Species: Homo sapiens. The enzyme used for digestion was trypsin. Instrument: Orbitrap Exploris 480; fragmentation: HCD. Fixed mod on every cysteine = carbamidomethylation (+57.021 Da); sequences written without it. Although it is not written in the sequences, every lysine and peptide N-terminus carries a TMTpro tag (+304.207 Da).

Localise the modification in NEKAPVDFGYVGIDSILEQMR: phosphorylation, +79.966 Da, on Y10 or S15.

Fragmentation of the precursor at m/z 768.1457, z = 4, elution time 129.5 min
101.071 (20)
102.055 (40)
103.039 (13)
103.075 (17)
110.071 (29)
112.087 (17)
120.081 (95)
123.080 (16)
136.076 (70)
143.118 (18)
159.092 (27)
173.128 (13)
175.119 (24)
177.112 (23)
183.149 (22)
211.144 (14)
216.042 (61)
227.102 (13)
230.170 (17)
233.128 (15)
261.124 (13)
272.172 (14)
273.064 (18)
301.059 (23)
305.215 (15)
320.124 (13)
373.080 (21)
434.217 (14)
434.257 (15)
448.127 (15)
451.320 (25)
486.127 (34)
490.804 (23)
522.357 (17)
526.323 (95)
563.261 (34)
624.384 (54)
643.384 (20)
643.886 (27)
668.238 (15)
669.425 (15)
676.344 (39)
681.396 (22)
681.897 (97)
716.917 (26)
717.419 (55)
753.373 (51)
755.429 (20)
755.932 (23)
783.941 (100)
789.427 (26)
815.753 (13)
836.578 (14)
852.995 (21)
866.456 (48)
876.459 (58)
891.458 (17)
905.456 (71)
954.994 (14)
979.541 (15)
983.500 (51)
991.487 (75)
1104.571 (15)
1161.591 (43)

The location is Y10: NEKAPVDFGY(ph)VGIDSILEQMR. When tested against y7 at 876.459, b10^2 at 905.456 and y8 at 991.487, the placement at Y10 holds and the placement at S15 does not.

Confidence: very strong
Fragment annotation:
101.071 imm(Q)
102.055 imm(E)
112.087 imm(R-NH3)
120.081 imm(F)
136.076 imm(Y)
175.119 y1
216.042 imm(Y(ph))
273.064 GY(ph)-CO internal
301.059 GY(ph) internal
305.215 cleaved tag
320.124 DFG internal
434.217 y3
448.127 FGY(ph) internal
490.804 b3^2
526.323 b4^2
563.261 y4
624.384 b6^2
676.344 y5
681.897 b7^2
755.429 b8^2
755.932 b8^2+i
783.941 b9^2
789.427 y6
876.459 y7
905.456 b10^2
954.994 b11^2
983.500 b12^2
991.487 y8
1104.571 y9
1161.591 y10